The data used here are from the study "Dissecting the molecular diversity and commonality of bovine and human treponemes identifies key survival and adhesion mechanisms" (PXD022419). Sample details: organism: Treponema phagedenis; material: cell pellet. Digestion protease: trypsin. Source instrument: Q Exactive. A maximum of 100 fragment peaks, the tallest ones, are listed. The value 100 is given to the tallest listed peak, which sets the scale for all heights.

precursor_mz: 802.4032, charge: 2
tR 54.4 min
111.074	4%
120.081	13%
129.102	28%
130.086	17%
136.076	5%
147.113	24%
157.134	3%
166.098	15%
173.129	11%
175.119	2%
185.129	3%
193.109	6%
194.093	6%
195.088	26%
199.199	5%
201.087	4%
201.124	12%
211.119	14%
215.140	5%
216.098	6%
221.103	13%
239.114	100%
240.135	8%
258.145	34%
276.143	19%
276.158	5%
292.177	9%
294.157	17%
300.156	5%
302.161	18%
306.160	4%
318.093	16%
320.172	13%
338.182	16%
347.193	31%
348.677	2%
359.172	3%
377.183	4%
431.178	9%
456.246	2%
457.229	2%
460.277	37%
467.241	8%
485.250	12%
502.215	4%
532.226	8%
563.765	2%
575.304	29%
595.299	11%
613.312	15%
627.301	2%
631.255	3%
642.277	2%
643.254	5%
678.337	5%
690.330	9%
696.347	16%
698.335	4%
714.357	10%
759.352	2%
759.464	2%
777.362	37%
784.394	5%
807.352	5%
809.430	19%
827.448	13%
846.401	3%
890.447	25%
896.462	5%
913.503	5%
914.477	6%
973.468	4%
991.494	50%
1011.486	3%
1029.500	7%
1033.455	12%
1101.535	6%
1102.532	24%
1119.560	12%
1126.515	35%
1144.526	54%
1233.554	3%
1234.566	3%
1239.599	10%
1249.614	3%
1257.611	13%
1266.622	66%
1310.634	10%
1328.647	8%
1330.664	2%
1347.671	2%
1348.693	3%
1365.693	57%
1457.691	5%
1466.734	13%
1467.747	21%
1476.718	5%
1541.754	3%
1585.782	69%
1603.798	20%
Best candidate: HTVFQTLSDDLAEK
How sure: almost certain
Mods: none
Elemental formula: C70H110N18O25
Precursor mass error: +1.8 ppm
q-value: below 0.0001
Fragment matches: 120.08 (imm. F); 129.10 (y_1-H2O+); 130.09 (y_1-NH3+); 147.11 (y_1+); 157.13 (LA-CO internal); 173.13 (TV-CO internal); 185.13 (LA internal); 201.09 (AE internal); 201.12 (TV internal); 211.12 (a_2+); 215.14 (TL internal); 221.10 (b_2-H2O+); 239.11 (b_2+); 258.15 (y_2-H2O+); 276.16 (y_2+); 300.16 (DLA internal); 318.09 (SDD internal); 320.17 (b_3-H2O+); 338.18 (b_3+); 347.19 (y_3+); 359.17 (FQT-H2O internal); 377.18 (FQT internal); 431.18 (LSDD internal); 460.28 (y_4+); 467.24 (b_4-H2O+); 485.25 (b_4+); 563.77 (b_10-H2O++); 575.30 (y_5+); 595.30 (b_5-H2O+); 613.31 (b_5+); 690.33 (y_6+); 696.35 (b_6-H2O+); 714.36 (b_6+); 759.35 (y_7-H2O+); 777.36 (y_7+); 809.43 (b_7-H2O+); 827.45 (b_7+); 890.45 (y_8+); 896.46 (b_8-H2O+); 914.48 (b_8+); 991.49 (y_9+); 1011.49 (b_9-H2O+); 1029.50 (b_9+); 1101.54 (y_10-H2O+); 1102.53 (y_10-NH3+); 1119.56 (y_10+); 1126.52 (b_10-H2O+); 1144.53 (b_10+); 1239.60 (b_11-H2O+); 1257.61 (b_11+); 1266.62 (y_11+); 1310.63 (b_12-H2O+); 1328.65 (b_12+); 1347.67 (y_12-H2O+); 1365.69 (y_12+); 1457.69 (b_13+); 1466.73 (y_13+); 1467.75 (y_13+ isotope); 1603.80 (precursor+)